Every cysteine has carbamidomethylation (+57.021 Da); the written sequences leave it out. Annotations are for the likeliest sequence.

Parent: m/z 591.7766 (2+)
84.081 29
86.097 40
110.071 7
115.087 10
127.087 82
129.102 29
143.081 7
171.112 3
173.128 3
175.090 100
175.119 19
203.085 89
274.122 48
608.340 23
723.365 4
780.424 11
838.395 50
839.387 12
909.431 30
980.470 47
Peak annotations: y6+ at 608.340; y7+ +D at 723.365; y8+ +N[Deamidated] at 838.395; y9+ +A at 909.431; y10+ +A at 980.470; b2+ +AM at 203.085; b3+ +A at 274.122; y1-H2O+ at 129.102; a2+ at 175.090; AA-CO internal at 115.087; AA internal at 143.081; imm. K-NH3 at 84.081
Rank 1: AMAAN[Deamidated]DTGGFVK
Confidence: 0.90
PTMs: deamidation on N5
Elemental formula: C50H79N13O18S
Calculated mass: 1181.5387 Da
Share of listed intensity explained: 72%
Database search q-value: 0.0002
Observed mass: 1181.539 Da

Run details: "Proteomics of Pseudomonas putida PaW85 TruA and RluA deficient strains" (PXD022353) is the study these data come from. Sample species: Pseudomonas putida KT2440. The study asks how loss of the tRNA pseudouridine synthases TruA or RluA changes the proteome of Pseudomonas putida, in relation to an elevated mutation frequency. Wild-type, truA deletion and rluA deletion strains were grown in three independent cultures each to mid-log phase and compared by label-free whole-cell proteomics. The sample: strain: PaW85 (KT2440 isogenic); material: whole cells; genotype: rluA deletion; medium: M9 glucose + casamino acids; time: mid-log phase. The protein sample was treated with trypsin for digestion. Acquired on LTQ Orbitrap XL.